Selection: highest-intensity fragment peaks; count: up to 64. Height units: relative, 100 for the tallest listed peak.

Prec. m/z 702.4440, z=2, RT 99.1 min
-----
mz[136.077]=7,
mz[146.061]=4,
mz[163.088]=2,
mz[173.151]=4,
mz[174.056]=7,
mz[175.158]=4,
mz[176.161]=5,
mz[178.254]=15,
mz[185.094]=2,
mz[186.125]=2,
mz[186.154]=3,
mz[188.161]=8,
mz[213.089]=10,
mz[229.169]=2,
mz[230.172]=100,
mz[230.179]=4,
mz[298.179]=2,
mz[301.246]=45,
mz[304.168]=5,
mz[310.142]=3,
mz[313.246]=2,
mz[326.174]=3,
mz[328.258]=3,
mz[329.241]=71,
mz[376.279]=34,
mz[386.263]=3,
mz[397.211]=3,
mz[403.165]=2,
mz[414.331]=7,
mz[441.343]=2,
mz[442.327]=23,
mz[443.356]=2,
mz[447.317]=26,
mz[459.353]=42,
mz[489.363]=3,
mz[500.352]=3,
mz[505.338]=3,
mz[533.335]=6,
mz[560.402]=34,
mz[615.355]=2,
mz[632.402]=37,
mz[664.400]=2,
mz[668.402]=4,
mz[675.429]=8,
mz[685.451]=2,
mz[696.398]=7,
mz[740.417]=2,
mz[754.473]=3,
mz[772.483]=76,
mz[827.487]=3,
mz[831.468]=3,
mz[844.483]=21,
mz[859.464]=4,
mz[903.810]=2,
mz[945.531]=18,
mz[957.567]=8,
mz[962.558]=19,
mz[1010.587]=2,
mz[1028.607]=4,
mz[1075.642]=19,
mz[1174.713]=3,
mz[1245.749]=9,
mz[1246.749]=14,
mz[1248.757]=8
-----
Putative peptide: [TMT6plex]-VIW[Trp->Kynurenin]PDIAK[TMT6plex] - 90%
Calculated mass: 1402.8590 Da; Mass error: +10.3 ppm; Source protein: Uroporphyrinogen decarboxylase (URO-D) domain-containing protein (Dhaf_1897, B8FQP8); Residues: 127-134; Measured neutral mass: 1402.873 Da
Peak identities: 230.172 = tag ion, 772.483 = y5, 329.241 = b1, 301.246 = a1, 632.402 = b3, 560.402 = y3, 376.279 = y1, 447.317 = y2, 442.327 = b2, 844.483 = b5, 962.558 = y6, 1075.642 = y7, 945.531 = y6-NH3, 213.089 = internal-PD, 675.429 = y4, 957.567 = b6, 414.331 = a2, 304.168 = internal-IW[Trp->Kynurenin], 1028.607 = b7, 326.174 = internal-PDI, 754.473 = y5-H2O, 397.211 = internal-PDIA, 185.094 = internal-PD-CO, 403.165 = internal-W[Trp->Kynurenin]PD, 1010.587 = b7-H2O

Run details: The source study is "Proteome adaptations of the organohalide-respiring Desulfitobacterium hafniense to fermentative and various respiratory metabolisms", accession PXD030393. The sample is from Desulfitobacterium hafniense DCB-2. Conditions of this sample: strain: DCB-2; material: cells; extract: OFF-Gel peptide fraction; fraction: 06. Protease used: trypsin. Instrument: Orbitrap Fusion Lumos, HCD.